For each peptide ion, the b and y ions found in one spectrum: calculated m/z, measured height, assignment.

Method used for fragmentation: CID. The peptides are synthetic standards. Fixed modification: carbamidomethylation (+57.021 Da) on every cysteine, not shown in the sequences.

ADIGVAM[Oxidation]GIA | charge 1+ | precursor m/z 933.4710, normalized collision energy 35
407.196 : 2 y4
478.233 : 7 y5
527.282 : 3 b6
634.323 : 3 y7
674.318 : 11 b7
731.339 : 9 b8
747.407 : 6 y8
844.423 : 100 b9

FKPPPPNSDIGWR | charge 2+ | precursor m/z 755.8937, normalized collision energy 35
521.259 : 8 y9 2+
531.304 : 4 y4
569.786 : 3 y10 2+
618.312 : 100 y11 2+
733.363 : 2 y6
980.484 : 2 b9
1041.511 : 2 y9
1138.564 : 3 y10
1235.617 : 4 y11

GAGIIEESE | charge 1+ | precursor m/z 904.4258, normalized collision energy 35
299.171 : 3 b4
364.135 : 2 y3
412.255 : 10 b5
493.178 : 7 y4
541.298 : 16 b6
606.262 : 13 y5
670.341 : 47 b7
719.346 : 5 y6
757.373 : 100 b8
776.367 : 14 y7
847.404 : 2 y8

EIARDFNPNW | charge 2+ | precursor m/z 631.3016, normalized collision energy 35
205.097 : 5 y1
243.134 : 1 b2
319.140 : 4 y2
416.193 : 95 y3
470.272 : 2 b4
472.235 : 3 b8 2+
529.257 : 21 b9 2+
530.236 : 10 y4
566.780 : 2 y9 2+
585.299 : 2 b5
732.367 : 12 b6
792.331 : 1 y6
846.410 : 100 b7
943.463 : 2 b8
948.432 : 2 y7
1019.469 : 5 y8
1057.506 : 15 b9

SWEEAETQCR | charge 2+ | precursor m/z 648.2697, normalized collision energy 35
274.119 : 53 b2
335.150 : 47 y2
347.153 : 2 y5 2+
382.671 : 2 y6 2+
403.161 : 27 b3
463.208 : 41 y3
511.714 : 16 y8 2+
532.204 : 28 b4
564.256 : 89 y4
603.241 : 31 b5
604.754 : 13 y9 2+
693.298 : 73 y5
732.284 : 39 b6
764.336 : 65 y6
833.331 : 16 b7
893.378 : 74 y7
961.390 : 35 b8
1022.421 : 100 y8
1121.420 : 12 b9

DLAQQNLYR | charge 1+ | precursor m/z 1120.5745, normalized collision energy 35
565.309 : 2 y4
783.400 : 3 b7
821.426 : 1 y6
892.464 : 2 y7
946.463 : 1 b8
1005.548 : 100 y8

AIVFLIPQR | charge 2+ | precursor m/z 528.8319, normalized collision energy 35
175.119 : 1 y1
185.128 : 9 b2
284.197 : 16 b3
303.178 : 2 y2
313.703 : 1 y5 2+
387.237 : 4 y6 2+
400.230 : 100 y3
431.265 : 19 b4
436.771 : 42 y7 2+
493.313 : 24 y8 2+
513.314 : 53 y4
544.349 : 41 b5
626.398 : 28 y5
657.433 : 79 b6
754.486 : 2 b7
773.467 : 46 y6
872.535 : 26 y7
882.545 : 3 b8

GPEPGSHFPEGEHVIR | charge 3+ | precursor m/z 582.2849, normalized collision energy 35
262.669 : 2 y4 2+
284.124 : 10 b3
288.203 : 1 y2
355.701 : 5 y6 2+
387.271 : 2 y3
405.182 : 2 b8 2+
453.709 : 1 b9 2+
468.749 : 11 y8 2+
518.230 : 3 b10 2+
525.230 : 35 b6
542.283 : 4 y9 2+
546.741 : 3 b11 2+
611.262 : 2 b12 2+
654.328 : 4 y11 2+
662.289 : 2 b7
679.792 : 1 b13 2+
682.839 : 3 y12 2+
710.394 : 3 y6
729.326 : 2 b14 2+
731.365 : 100 y13 2+
785.868 : 2 b15 2+
795.887 : 11 y14 2+
809.358 : 4 b8
839.437 : 1 y7
936.490 : 10 y8
1035.453 : 2 b10
1083.558 : 1 y9

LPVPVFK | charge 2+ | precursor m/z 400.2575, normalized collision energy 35
147.113 : 1 y1
211.144 : 8 b2
294.181 : 2 y2
295.189 : 3 y5 2+
310.213 : 7 b3
343.715 : 100 y6 2+
490.302 : 24 y4
589.371 : 22 y5
653.402 : 2 b6
686.424 : 26 y6

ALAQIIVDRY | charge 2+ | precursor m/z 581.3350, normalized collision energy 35
182.081 : 8 y1
185.128 : 6 b2
256.166 : 5 b3
338.182 : 7 y2
384.224 : 12 b4
453.209 : 34 y3
489.274 : 12 y8 2+
490.798 : 100 b9 2+
497.308 : 35 b5
545.816 : 2 y9 2+
552.278 : 39 y4
610.392 : 23 b6
665.362 : 68 y5
709.461 : 19 b7
778.446 : 29 y6
824.488 : 6 b8
906.504 : 11 y7
977.541 : 17 y8
980.589 : 38 b9

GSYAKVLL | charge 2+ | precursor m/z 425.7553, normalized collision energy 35
132.102 : 17 y1
145.061 : 8 b2
245.186 : 12 y2
308.124 : 8 b3
344.254 : 5 y3
353.729 : 100 y6 2+
360.208 : 11 b7 2+
379.161 : 17 b4
397.245 : 6 y7 2+
472.349 : 23 y4
507.256 : 5 b5
543.386 : 49 y5
606.325 : 18 b6
706.450 : 41 y6
719.409 : 86 b7